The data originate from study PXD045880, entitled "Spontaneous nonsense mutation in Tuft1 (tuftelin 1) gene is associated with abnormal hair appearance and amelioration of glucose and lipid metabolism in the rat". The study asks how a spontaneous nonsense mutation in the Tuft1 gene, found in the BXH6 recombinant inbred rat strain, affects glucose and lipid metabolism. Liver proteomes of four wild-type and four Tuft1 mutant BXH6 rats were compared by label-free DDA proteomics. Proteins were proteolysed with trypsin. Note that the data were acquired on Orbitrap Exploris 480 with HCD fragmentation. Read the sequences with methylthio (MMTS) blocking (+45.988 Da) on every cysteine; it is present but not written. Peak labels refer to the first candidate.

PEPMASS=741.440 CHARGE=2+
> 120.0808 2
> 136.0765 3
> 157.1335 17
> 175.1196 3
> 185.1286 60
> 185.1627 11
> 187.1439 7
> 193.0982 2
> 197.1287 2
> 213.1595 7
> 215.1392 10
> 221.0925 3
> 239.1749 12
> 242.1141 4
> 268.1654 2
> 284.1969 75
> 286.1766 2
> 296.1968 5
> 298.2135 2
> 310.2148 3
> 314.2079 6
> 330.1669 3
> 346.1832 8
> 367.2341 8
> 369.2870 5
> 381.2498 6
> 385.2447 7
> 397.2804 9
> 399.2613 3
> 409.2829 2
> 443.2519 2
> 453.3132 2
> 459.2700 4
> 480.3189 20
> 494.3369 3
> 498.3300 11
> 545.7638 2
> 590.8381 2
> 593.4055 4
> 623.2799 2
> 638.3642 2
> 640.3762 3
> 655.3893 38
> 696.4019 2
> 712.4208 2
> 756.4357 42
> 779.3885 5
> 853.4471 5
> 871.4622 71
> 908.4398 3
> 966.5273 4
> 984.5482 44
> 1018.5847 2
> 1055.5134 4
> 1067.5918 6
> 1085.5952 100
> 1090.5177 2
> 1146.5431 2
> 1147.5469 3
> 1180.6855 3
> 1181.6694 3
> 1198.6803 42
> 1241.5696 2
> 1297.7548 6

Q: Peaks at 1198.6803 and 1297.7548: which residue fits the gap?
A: For a gap of 99.0745, the match is valine (V), with residue mass 99.0684.

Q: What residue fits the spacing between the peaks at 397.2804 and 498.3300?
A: The two peaks differ by 101.0496; this matches threonine (T), residue mass 101.0477.

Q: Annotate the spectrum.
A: y1 +R at 175.1196 | y3 +GN at 346.1832 | y4 +L at 459.2700 | y6 +PV at 655.3893 | y7 +T at 756.4357 | y8 +D at 871.4622 | y9 +I at 984.5482 | y10 +T at 1085.5952 | y11 +I at 1198.6803 | y12 +V at 1297.7548 | b2 +AL at 185.1286 | b3 +V at 284.1969 | b4 +I at 397.2804 | b5 +T at 498.3300 | y6-NH3 at 638.3642 | y8-H2O at 853.4471 | y10-H2O at 1067.5918 | y11-H2O(2+) at 590.8381 | y12-H2O(2+) at 640.3762 | b5-H2O at 480.3189 | b6-H2O at 593.4055 | a2 at 157.1335 | a4 at 369.2870 | IT-CO internal at 187.1439 | PV internal at 197.1287 | LV internal at 213.1595 | IT internal at 215.1392 | VIT-H2O internal at 296.1968 | PVL internal at 310.2148 | VIT internal at 314.2079 | TID internal at 330.1669 | PVLG internal at 367.2341 | ITID internal at 443.2519

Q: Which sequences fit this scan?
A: ALVITIDTPVLGNR [firm]